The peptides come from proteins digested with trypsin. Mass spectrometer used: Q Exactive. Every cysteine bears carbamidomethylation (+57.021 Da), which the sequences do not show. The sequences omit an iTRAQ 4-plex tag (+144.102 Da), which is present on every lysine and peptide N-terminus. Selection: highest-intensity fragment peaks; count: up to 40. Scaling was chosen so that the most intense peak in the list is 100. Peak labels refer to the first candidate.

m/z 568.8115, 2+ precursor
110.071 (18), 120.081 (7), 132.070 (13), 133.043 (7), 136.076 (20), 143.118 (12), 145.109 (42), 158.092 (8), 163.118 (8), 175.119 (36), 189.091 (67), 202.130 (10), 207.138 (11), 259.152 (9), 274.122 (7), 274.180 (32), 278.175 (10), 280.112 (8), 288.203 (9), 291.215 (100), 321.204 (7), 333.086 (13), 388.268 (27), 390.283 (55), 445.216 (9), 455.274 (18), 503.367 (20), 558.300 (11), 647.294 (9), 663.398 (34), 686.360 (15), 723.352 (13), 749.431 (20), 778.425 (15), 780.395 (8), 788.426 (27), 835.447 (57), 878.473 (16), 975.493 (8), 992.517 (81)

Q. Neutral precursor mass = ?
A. Using (m/z − 1.00728) × 2, the mass is 1135.608 Da.

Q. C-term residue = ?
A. That is arginine (R).

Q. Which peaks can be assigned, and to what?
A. 175.119 [y1], 288.203 [y2], 749.431 [y6], 878.473 [y7], 259.152 [b1], 445.216 [b3], 558.300 [b4], 686.360 [b5], 158.092 [y1-NH3], 136.076 [immonium Y], 145.109 [cleaved tag]

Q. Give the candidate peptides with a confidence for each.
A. NEGIQYLR
Certainty: 99%

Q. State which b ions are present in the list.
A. b1, b3, b4 and b5.